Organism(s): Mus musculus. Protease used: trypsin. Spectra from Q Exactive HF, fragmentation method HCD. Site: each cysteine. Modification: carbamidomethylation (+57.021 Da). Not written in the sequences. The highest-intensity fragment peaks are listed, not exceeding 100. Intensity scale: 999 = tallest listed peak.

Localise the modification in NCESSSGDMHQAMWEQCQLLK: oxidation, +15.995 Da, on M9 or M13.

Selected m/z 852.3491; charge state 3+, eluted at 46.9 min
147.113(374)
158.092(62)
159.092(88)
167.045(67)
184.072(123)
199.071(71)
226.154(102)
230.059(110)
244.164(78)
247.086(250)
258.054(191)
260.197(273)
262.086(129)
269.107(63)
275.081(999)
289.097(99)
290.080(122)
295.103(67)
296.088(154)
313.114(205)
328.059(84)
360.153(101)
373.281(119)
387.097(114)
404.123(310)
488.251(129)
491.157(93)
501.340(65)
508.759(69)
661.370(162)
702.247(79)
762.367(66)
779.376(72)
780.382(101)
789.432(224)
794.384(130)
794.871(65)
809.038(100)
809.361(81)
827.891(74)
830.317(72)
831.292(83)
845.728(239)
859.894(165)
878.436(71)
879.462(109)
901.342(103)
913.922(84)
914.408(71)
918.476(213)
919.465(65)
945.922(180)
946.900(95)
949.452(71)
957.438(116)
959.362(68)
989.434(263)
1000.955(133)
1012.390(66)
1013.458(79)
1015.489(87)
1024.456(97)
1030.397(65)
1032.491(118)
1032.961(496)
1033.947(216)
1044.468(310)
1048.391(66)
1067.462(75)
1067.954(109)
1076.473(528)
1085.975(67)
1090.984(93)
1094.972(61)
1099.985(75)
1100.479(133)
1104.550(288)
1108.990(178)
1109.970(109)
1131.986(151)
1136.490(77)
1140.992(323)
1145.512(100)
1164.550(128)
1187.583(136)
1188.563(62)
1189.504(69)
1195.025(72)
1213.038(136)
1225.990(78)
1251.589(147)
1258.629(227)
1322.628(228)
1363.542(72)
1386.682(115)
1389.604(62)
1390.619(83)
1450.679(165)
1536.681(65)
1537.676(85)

M13 accounts for y9 at 1251.589, y10 at 1322.628 and y11 at 1450.679, which M9 cannot do. NCESSSGDMHQAM(+15.99)WEQCQLLK, modified at M13.

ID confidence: 0.99
Annotated peaks: {"y1": 147.113, "y2": 260.197, "y3": 373.281, "y4": 501.340, "y5": 661.370, "y6": 789.432, "y7": 918.476, "y8": 1104.550, "y9": 1251.589, "y10": 1322.628, "y11": 1450.679, "y12++": 794.384, "y13++": 859.894, "y15++": 945.922, "y16++": 989.434, "y17++": 1032.961, "y18++": 1076.473, "y19++": 1140.992, "b2": 275.081, "b3": 404.123, "b4": 491.157, "y9-CH4SO": 1187.583, "y10-CH4SO": 1258.629, "y11-CH4SO": 1386.682, "y13-CH4SO++": 827.891, "y15-CH4SO++": 913.922, "y16-CH4SO++": 957.438, "y17-CH4SO++": 1000.955, "y18-CH4SO++": 1044.468, "y18-H2O++": 1067.462, "y18-NH3++": 1067.954, "y19-CH4SO++": 1108.990, "y19-H2O++": 1131.986, "b2-NH3": 258.054, "b3-NH3": 387.097, "a2": 247.086, "internal CE-CO": 262.086, "internal MH": 269.107, "internal QC": 289.097, "internal CE": 290.080, "immonium W": 159.092}